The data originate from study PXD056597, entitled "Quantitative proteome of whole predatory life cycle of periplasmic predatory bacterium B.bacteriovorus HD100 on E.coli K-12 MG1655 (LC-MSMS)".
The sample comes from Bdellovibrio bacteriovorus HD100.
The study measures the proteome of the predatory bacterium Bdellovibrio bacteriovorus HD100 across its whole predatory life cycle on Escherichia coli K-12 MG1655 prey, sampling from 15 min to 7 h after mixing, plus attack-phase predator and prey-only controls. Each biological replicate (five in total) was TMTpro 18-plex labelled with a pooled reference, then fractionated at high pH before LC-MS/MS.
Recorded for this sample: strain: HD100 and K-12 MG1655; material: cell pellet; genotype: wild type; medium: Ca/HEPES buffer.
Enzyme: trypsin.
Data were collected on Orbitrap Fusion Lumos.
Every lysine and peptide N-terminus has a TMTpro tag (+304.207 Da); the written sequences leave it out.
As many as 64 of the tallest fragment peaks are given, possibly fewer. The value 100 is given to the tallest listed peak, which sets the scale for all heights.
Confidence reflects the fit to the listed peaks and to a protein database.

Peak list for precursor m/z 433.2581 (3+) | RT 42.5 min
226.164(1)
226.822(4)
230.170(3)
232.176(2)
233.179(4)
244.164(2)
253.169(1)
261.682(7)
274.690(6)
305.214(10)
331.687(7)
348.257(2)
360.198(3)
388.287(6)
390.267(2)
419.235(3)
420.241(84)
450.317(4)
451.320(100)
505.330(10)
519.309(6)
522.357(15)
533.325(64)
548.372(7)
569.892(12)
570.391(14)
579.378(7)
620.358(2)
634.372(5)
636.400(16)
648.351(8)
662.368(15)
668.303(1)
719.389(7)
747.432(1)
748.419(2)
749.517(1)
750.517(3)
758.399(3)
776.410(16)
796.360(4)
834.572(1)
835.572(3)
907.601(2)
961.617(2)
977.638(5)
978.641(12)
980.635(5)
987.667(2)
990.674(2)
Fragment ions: {"226.164": "y1^2", "253.169": "y2-NH3^2", "261.682": "y2^2", "305.214": "intact tag", "420.241": "b1", "451.320": "y1", "505.330": "a2", "522.357": "y2", "533.325": "b2", "579.378": "y3", "634.372": "a3", "636.400": "y4", "662.368": "b3", "719.389": "b4", "747.432": "y5-H2O", "748.419": "y5-NH3", "758.399": "b5-H2O", "776.410": "b5"}
Top candidate: DIEGGAK - secure
Mods: only the fixed ones
Calculated mass: 1296.7535 Da
Precursor mass error: -0.8 ppm
Cleavages seen: 6 of 6
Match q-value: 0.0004
From protein: Electron transfer flavoprotein subunit beta (etfB, Q6MRQ2)